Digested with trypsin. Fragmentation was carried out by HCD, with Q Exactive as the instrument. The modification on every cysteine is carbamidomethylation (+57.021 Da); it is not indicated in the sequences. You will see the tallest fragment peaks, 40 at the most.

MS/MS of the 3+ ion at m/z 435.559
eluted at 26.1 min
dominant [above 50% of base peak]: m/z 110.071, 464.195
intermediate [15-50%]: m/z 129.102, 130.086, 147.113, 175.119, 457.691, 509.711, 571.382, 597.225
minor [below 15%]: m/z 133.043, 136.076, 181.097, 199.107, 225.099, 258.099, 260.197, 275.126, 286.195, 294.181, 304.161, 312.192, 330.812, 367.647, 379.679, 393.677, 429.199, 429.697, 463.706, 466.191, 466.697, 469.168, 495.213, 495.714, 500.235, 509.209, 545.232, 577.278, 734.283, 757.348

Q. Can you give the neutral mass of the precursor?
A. Evaluating 3 × (m/z − 1.00728) gives 1303.655 Da.

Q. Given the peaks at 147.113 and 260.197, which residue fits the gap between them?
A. They sit 113.084 apart, and that matches leucine or isoleucine (L/I) (residue mass 113.084).

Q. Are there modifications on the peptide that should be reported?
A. Modifications to report: none.

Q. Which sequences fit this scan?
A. HSEDQHPTILK - 0.99

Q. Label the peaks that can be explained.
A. 110.071 is Imm-H, 129.102 is y1-H2O, 147.113 is y1, 457.691 is b8-H2O^2+, 130.086 is y1-NH3, 571.382 is y5, 597.225 is b5, 466.697 is b8^2+, 469.168 is b4, 294.181 is int PTI-H2O, 312.192 is int PTI, 260.197 is y2, 225.099 is b2, 181.097 is int PT-H2O, 367.647 is b6^2+, 199.107 is int PT, 734.283 is b6, 286.195 is y5^2+